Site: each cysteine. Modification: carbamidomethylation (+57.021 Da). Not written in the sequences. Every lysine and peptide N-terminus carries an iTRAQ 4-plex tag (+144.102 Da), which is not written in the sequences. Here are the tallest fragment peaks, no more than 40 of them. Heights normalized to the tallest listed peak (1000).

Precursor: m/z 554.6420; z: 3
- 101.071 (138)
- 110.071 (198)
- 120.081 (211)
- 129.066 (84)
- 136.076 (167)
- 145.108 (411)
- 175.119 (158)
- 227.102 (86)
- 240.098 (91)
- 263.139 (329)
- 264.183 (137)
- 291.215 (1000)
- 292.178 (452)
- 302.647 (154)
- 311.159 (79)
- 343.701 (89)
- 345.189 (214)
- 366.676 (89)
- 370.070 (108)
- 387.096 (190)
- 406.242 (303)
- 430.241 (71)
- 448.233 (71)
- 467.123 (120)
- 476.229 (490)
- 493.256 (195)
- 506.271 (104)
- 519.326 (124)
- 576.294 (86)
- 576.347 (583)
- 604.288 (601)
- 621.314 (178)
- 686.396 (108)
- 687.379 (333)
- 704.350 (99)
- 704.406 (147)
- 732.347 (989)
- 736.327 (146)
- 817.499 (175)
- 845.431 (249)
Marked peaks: 291.215 [y1 +K], 406.242 [y2 +D], 519.326 [y3 +L], 576.347 [y4 +G], 704.406 [y5 +Q], 345.189 [b2 +AE], 476.229 [b3 +M], 604.288 [b4 +Q], 732.347 [b5 +Q], 845.431 [b6 +I], 686.396 [y5-18], 687.379 [y5-17], 343.701 [y5-18^2], 448.233 [a3], 576.294 [a4], 704.350 [a5], 101.071 [Imm-Q], 145.108 [tag ion]
Candidates, best first:
1. AEMQQILQGLDK (firm)
Mass error: -1.2 ppm | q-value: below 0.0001 | Protein: Argininosuccinate lyase (Asl, Q91YI0) | Protein positions: 58-69 | Species: Mus musculus | Residues the ladder does not order: A1-E2

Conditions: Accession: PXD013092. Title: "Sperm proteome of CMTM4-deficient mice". Organism of origin: Mus musculus. Sample details: material: sperm; itraq mix: Cmtm4 knockout and wild type. For digestion, trypsin was used. The peptides were measured on Q Exactive.